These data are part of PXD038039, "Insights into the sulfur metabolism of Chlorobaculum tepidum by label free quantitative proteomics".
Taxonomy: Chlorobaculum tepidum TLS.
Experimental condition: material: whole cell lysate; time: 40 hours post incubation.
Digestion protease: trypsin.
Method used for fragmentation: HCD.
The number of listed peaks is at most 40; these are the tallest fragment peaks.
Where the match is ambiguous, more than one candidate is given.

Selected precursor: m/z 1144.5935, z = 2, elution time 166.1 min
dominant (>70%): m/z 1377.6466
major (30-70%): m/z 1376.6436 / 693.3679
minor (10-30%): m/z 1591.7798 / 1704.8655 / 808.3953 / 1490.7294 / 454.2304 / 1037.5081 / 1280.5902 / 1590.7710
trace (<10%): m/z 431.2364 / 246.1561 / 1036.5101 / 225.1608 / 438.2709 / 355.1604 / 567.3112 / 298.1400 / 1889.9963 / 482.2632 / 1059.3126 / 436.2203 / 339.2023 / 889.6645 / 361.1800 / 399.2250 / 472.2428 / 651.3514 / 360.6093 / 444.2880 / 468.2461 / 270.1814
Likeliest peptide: IGVESVITLPGADLDDYVQAGR
Probability correct: 0.90
Precursor mass error: +1.2 ppm | Matched intensity: 61% | Backbone bonds with an ion: 8 of 21 | Protein: Chlorophyllide reductase, BchY subunit (bchY, Q8KBG1) | Species: Chlorobaculum tepidum | Measured neutral mass: 2287.172 Da | Order not shown by the fragments: I1-V3, S5-I7, T8-L9, P10-D13, L14-D15, Y17-V18, Q19-R22
Identified fragments: 270.1814 -> b3 | 339.2023 -> int. LPGA | 399.2250 -> b4 | 431.2364 -> y4 | 454.2304 -> int. PGADL | 468.2461 -> b5-H2O | 567.3112 -> b6-H2O | 693.3679 -> y6 | 808.3953 -> y7 | 1036.5101 -> y9 | 1376.6436 -> y13 | 1377.6466 -> y13 iso1 | 1590.7710 -> y15